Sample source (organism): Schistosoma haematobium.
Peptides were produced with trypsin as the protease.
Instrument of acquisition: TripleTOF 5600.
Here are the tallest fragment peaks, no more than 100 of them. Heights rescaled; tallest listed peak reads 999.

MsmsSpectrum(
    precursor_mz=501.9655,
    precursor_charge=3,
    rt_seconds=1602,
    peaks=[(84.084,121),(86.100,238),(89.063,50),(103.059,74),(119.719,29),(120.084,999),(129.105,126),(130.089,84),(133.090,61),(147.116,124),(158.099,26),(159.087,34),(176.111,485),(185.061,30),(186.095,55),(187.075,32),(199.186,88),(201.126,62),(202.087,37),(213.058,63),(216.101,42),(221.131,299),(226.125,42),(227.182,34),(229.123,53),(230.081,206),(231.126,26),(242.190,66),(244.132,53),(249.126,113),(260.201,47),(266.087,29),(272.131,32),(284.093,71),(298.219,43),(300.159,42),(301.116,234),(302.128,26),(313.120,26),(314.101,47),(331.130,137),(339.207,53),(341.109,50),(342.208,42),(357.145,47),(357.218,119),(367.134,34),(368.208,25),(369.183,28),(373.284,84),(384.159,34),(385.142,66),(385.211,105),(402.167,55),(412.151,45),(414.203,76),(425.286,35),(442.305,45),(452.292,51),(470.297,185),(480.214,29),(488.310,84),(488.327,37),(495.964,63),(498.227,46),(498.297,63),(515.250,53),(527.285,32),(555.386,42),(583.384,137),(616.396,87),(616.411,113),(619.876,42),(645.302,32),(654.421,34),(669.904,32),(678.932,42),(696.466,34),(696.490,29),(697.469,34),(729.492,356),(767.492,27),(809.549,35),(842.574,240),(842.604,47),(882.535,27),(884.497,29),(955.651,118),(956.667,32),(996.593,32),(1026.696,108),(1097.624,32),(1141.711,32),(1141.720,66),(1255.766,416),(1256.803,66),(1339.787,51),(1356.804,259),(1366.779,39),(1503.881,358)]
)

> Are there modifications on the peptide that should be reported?
No, none to report.

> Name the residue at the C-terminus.
K, lysine.

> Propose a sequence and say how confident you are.
FTNDALILKDLIK
Assignment confidence: 0.99

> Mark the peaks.
260.201 (y2) | 373.284 (y3) | 488.310 (y4) | 616.396 (y5) | 729.492 (y6) | 842.574 (y7) | 955.651 (y8) | 1026.696 (y9) | 1141.720 (y10) | 1255.766 (y11) | 1356.804 (y12) | 249.126 (b2) | 470.297 (y4-H2O) | 619.876 (y11-NH3 2+) | 669.904 (y12-H2O 2+) | 1339.787 (b12-H2O) | 221.131 (a2) | 495.964 (p-H2O 3+) | 1503.881 (p) | 300.159 (internal DAL) | 301.116 (internal NDA) | 402.167 (internal TNDA) | 414.203 (internal NDAL)

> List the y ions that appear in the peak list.
y2, y3, y4, y5, y6, y7, y8, y9, y10, y11 and y12.